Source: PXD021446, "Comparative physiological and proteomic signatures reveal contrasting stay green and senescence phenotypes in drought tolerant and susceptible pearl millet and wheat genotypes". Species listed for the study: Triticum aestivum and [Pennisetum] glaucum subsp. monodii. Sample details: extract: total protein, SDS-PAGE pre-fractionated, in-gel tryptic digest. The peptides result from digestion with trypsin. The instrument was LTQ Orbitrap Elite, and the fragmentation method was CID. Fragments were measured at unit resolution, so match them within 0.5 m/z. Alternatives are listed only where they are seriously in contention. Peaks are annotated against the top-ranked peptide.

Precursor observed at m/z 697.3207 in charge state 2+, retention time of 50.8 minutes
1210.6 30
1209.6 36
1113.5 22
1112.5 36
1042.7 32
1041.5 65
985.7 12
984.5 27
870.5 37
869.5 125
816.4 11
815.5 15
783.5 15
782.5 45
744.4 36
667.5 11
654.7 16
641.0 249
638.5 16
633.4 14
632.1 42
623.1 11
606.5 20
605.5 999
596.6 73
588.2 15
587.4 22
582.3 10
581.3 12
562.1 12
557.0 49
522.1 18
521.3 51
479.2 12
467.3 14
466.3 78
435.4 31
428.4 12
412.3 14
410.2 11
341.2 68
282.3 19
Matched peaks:
mz,ion
435.4,y8 2+
466.3,y3
467.3,y3 M+1
521.3,y10 2+
557.0,y11 2+
581.3,y4
605.5,y12 2+
641.0,y13 2+
782.5,y7
783.5,y7 M+1
869.5,y8
870.5,y8 M+1
984.5,y9
985.7,y9 M+1
1041.5,y10
1112.5,y11
1113.5,y11 M+1
1209.6,y12
1210.6,y12 M+1
What it could be:
  [Acetyl]-AAPAGDSSGGDKYR (confident, 99%)
Molecular formula: C57H88N18O23 | Calculated monoisotopic mass: 1392.6270 Da | Cleavages seen: 9 of 13 | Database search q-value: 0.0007